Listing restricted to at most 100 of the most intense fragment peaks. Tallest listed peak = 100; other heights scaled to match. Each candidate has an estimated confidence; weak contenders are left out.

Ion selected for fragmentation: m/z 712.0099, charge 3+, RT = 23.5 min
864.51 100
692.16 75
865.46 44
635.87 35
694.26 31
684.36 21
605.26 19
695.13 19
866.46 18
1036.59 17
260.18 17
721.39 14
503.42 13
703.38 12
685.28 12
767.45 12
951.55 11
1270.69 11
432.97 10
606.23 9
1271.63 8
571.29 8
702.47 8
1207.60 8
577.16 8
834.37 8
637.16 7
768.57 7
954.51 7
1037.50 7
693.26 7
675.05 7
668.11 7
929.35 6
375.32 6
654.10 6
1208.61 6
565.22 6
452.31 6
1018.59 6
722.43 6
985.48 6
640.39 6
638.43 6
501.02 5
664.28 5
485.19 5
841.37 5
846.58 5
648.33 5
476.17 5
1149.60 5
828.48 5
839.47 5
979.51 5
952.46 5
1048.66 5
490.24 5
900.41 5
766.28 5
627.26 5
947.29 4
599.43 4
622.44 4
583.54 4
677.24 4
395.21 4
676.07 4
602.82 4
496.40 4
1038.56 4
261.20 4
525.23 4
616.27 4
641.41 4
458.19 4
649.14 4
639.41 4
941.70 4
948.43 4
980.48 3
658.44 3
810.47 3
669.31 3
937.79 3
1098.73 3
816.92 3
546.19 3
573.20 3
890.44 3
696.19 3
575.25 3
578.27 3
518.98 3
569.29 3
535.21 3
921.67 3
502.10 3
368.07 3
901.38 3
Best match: NSKHEELM(+15.99)LGDPC(+47.98)LKDLK 90%
Chemical formula: C88H148N24O33S2
Calculated mass: 2133.0082 Da
Explained intensity: 37%
Bonds covered: 8 of 17
Protein: Bifunctional glutamate/proline--tRNA ligase (EPRS1, P07814)
Taxon: Homo sapiens
Order taken from the database: N1-M8, C13-L14, L17-K18
Fragment assignments: 864.51 y7, 865.46 y7+i, 635.87 b11^2, 684.36 b12^2, 1036.59 y9, 260.18 y2, 503.42 y4, 767.45 y6, 1270.69 b11, 432.97 y7^2 or y11^3, 1271.63 b11+i, 768.57 y6+i, 1037.50 y9+i, 375.32 y3, 985.48 b8, 1149.60 y10, 979.51 y8, 599.43 y5-17, 980.48 y8+i

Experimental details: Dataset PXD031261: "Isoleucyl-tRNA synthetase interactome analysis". Sample source (organism): Homo sapiens. The sample: strain: HEK293T; material: cells; extract: anti-Flag affinity purification eluate, in-gel tryptic digest. Protease: trypsin. The spectra come from Orbitrap Fusion Lumos, and fragmentation was by CID. Fragment tolerance: 0.5 m/z.